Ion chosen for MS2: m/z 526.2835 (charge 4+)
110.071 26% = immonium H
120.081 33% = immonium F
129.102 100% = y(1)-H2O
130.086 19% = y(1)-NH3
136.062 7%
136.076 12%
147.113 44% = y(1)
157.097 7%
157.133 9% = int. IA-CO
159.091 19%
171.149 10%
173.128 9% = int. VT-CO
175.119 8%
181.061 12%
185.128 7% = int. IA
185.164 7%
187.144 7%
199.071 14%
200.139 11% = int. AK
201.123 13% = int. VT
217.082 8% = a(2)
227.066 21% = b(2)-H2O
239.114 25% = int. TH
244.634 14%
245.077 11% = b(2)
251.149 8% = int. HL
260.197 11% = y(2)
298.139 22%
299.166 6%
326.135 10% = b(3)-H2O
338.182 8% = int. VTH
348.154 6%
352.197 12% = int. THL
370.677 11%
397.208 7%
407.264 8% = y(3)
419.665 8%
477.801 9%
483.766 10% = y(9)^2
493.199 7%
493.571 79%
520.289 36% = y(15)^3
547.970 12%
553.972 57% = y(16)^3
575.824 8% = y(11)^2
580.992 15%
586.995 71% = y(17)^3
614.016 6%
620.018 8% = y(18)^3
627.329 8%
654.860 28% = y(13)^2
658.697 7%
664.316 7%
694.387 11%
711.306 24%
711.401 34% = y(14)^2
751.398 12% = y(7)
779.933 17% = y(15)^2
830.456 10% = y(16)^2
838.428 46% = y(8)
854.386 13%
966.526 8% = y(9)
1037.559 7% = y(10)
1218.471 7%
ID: EDVVTHLGTIAKSGTADFLK
Chance of being right: 0.99
PTMs: none
Elemental formula: C93H152N24O31
Monoisotopic mass: 2101.1055 Da
Error: -0.3 ppm
Explained intensity: 66%
Bond coverage: 14 of 19
Measured neutral mass: 2101.105 Da
Residues whose order the peaks leave open: E1-D2, G8-T9, G14-D17

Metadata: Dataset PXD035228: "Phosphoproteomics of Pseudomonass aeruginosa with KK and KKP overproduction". Sample origin: Pseudomonas aeruginosa PAO1. Sample details: strain: PAO1; genotype: overexpression of pfkA-pfkB-pfpC (KKP) from pHERD20T; treatment: L-arabinose induction; medium: LB with ampicillin. Proteins were digested with trypsin. The mass spectrometer used was Q Exactive HF, with HCD as the fragmentation method.